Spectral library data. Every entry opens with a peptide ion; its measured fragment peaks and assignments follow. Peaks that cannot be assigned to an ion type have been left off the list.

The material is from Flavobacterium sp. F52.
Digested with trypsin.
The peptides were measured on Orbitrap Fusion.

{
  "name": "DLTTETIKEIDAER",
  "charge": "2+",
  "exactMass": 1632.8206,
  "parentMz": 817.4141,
  "peaks": [[312.154,17,"b3-H2O"],[330.164,16,"b3"],[375.200,39,"y3"],[542.246,25,"b5-H2O"],[602.317,18,"y10++"],[603.309,27,"y5"],[652.836,30,"y11++"],[703.359,48,"y12++"],[732.348,61,"y6"],[756.375,15,"b7-H2O"],[759.897,29,"y13++"],[808.408,55,"prec-H2O++"],[808.910,100,"prec-NH3++"],[860.443,64,"y7"]]
}
Est. probability: 99%

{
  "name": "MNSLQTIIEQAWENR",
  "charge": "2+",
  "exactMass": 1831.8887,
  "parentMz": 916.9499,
  "peaks": [[333.123,16,"b3"],[418.204,50,"y3"],[428.196,18,"b4-H2O"],[557.236,12,"b5-NH3"],[574.265,32,"b5"],[604.279,37,"y4"],[657.300,11,"b6-H2O"],[658.284,13,"b6-NH3"],[675.313,53,"b6"],[685.850,11,"y11-NH3++"],[770.385,23,"b7-H2O"],[771.373,26,"b7-NH3"],[785.899,13,"y13-NH3++"],[788.392,46,"b7"],[794.410,15,"y13++"],[794.916,17,"y13++ 13C"],[803.372,34,"y6"],[907.947,26,"prec-H2O++"],[908.443,39,"prec-NH3++"],[932.417,70,"y7"],[1045.502,100,"y8"],[1158.580,21,"b10"],[1259.631,29,"y10"]]
}
Est. probability: 99%